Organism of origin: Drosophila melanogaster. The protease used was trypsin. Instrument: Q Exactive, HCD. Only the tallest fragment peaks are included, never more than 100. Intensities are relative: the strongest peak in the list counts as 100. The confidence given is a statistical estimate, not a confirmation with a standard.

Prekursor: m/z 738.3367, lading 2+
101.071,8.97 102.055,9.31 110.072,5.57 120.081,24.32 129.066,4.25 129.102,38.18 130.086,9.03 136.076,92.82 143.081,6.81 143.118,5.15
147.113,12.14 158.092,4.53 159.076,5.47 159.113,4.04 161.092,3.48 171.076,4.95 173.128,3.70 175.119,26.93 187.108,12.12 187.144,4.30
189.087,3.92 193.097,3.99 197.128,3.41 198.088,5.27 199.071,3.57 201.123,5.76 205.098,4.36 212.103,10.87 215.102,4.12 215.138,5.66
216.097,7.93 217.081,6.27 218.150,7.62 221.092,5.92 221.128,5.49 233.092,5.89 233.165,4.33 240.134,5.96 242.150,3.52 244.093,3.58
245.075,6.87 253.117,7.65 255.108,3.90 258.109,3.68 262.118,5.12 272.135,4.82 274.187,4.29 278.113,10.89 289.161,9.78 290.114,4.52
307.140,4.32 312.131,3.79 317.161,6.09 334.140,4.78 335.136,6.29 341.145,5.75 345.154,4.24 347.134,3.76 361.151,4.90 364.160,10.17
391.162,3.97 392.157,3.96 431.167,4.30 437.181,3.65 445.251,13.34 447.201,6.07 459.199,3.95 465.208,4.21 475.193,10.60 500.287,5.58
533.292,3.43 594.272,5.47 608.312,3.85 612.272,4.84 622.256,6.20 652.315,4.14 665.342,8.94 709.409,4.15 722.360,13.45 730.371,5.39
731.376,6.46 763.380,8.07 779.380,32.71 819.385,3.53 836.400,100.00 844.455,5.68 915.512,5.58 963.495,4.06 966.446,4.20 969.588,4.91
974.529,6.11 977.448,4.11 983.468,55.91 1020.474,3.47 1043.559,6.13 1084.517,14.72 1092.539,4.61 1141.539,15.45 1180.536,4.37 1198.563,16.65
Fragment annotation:
m/z 175.12: y1
m/z 289.16: y2
m/z 445.25: y4
m/z 608.31: y5
m/z 665.34: y6
m/z 722.36: y7
m/z 779.38: y8
m/z 836.40: y9
m/z 983.47: y10
m/z 1084.52: y11
m/z 1141.54: y12
m/z 1198.56: y13
m/z 278.11: b3
m/z 335.14: b4
m/z 392.16: b5
m/z 158.09: y1-NH3
m/z 272.14: y2-NH3
m/z 819.39: y9-NH3
m/z 966.45: y10-NH3
m/z 1180.54: y13-H2O
m/z 475.19: b6-H2O
m/z 622.26: b7-H2O
m/z 307.14: a4
m/z 364.16: a5
m/z 159.08: int(GT)
m/z 193.10: int(GY-CO)
m/z 198.09: int(GGT-H2O)
m/z 205.10: int(FG)
m/z 216.10: int(GGT)
m/z 221.09: int(GY)
m/z 262.12: int(FGG)
m/z 120.08: immonium F
m/z 136.08: immonium Y
Top hit: GGYGGTFGGGGYGVNR, probability 0.99
Mods: none; Monoisotopic mass: 1474.6589 Da; Mass error: -0.1 ppm; Cleavages seen: 12 of 15; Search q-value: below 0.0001; Source protein: LD23647p (Dmel\CG5787, Q9VK59); Protein positions: 60-75; Protein's organism: Drosophila melanogaster; Residues the ladder does not order: G1-Y3, G13-V14